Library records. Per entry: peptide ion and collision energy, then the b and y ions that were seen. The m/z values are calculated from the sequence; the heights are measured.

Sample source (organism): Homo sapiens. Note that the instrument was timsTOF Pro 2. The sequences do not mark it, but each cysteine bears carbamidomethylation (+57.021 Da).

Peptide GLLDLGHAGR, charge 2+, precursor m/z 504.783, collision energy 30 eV
399.224,100 "b4";
440.236,14 "y4";
497.258,81 "y5";
610.342,94 "y6";
725.369,85 "y7";
838.453,14 "y8"

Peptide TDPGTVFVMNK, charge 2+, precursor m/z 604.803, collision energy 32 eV
392.196,86 "y3";
472.204,17 "b5";
491.265,83 "y4";
638.333,93 "y5";
737.401,100 "y6";
838.449,17 "y7";
895.471,73 "y8";
992.523,31 "y9"

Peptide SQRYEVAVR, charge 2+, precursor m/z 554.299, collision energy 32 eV
345.224,82 "y3";
372.199,47 "b3";
444.293,29 "y4";
573.336,58 "y5";
664.305,100 "b5";
736.399,79 "y6";
834.410,51 "b7";
933.479,28 "b8"

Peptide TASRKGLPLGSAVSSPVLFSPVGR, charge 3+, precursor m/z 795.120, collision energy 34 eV
428.262,47 "y4";
462.785,32 "b9++";
486.287,53 "y9++";
515.294,34 "y5";
529.803,68 "y10++";
544.320,34 "b5";
570.330,81 "b12++";
619.864,63 "b13++";
662.362,47 "y6";
663.380,100 "b14++";
706.896,81 "b15++";
714.426,32 "b7";
775.446,18 "y7";
804.957,32 "b17++";
874.515,16 "y8";
924.562,87 "b9";
935.033,32 "b19++";
971.567,38 "y9";
1058.599,38 "y10";
1145.631,18 "y11"

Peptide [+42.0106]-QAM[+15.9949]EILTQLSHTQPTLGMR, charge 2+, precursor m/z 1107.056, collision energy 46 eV
363.181,66 "y3";
476.265,49 "y4";
577.313,72 "y5";
674.365,23 "y6";
1040.531,100 "y9";
1539.747,43 "b13"

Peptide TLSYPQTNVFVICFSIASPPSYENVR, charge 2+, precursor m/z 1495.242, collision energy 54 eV
388.230,100 "y3";
905.436,29 "b8";
961.474,71 "y8";
1004.505,26 "b9";
1048.506,74 "y9";
1119.543,26 "y10";
1232.627,61 "y11";
1363.726,97 "b12"

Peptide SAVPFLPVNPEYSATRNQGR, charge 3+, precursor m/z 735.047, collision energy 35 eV
258.145,21 "b3";
355.198,9 "b4";
474.242,55 "y4";
502.266,36 "b5";
615.350,46 "b6";
639.813,26 "y11++";
696.834,44 "y12++";
712.403,24 "b7";
746.369,48 "y13++";
794.895,94 "y14++";
851.437,49 "y15++";
922.471,9 "b17++";
924.971,60 "y16++";
925.514,23 "b9";
973.498,100 "y17++";
1023.032,38 "y18++";
1392.661,31 "y12"

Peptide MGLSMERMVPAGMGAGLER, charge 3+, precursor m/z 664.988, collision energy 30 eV
301.666,66 "y6++";
302.153,55 "b3";
403.188,74 "b7++";
431.216,92 "y9++";
468.709,58 "b8++";
474.267,36 "y4";
479.742,79 "y10++";
518.243,69 "b9++";
545.304,37 "y5";
602.288,86 "b11++";
602.326,81 "y6";
630.799,27 "b12++";
733.366,16 "y7";
737.369,15 "y14++";
790.388,37 "y8";
802.889,15 "y15++";
805.370,55 "b7";
846.405,55 "y16++";
861.425,100 "y9";
931.458,81 "y18++";
936.410,81 "b8";
958.477,41 "y10";
1035.478,33 "b9";
1203.568,14 "b11";
1260.590,14 "b12"

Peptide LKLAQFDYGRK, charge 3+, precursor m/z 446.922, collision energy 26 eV
277.687,49 "b5++";
303.214,29 "y2";
355.270,54 "b3";
360.235,44 "y3";
426.307,33 "b4";
457.230,10 "y7++";
492.749,25 "y8++";
523.299,65 "y4";
549.291,100 "y9++";
613.338,65 "y10++";
638.326,75 "y5";
785.394,9 "y6";
913.453,11 "y7"

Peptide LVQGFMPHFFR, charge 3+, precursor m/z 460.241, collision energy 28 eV
303.661,40 "y4++";
352.187,63 "y5++";
417.708,28 "y6++";
469.256,55 "y3";
606.315,64 "y4";
703.367,100 "y5";
834.408,34 "y6";
981.476,45 "y7";
1038.498,37 "y8"